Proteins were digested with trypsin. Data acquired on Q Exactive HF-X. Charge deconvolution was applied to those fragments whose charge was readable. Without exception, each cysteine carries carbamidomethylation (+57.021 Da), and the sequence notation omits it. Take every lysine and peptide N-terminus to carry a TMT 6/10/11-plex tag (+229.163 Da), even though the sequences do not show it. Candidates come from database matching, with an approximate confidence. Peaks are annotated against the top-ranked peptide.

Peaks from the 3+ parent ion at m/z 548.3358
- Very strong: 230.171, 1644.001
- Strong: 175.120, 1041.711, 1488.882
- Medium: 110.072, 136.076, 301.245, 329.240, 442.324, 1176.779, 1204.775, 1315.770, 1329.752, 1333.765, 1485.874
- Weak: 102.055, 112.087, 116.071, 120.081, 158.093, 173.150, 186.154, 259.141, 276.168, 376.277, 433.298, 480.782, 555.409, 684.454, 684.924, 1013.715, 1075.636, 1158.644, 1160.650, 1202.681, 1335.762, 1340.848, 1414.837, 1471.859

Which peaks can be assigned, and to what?
y1 +R 175.120
y2 +T 276.168
b1 +V 329.240
b2 +I 442.324
b3 +I 555.409
b4 +E 684.454
b5 +K 1041.711
b6 +Y 1204.775
y1-17 158.093
y2-17 259.141
a1 301.245
a5 1013.715
a6 1176.779
imm. E 102.055
imm. R-17 112.087
imm. Y 136.076
tag ion 230.171

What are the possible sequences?
- VIIEKYYTR (99%)

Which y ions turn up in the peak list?
y1 and y2.

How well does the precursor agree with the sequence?
-0.2 ppm, based on a calculated m/z of 548.3359.

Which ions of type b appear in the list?
b1, b2, b3, b4, b5 and b6.

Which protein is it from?
Small ribosomal subunit protein eS17 (RPS17, P08708), residues 15 to 23.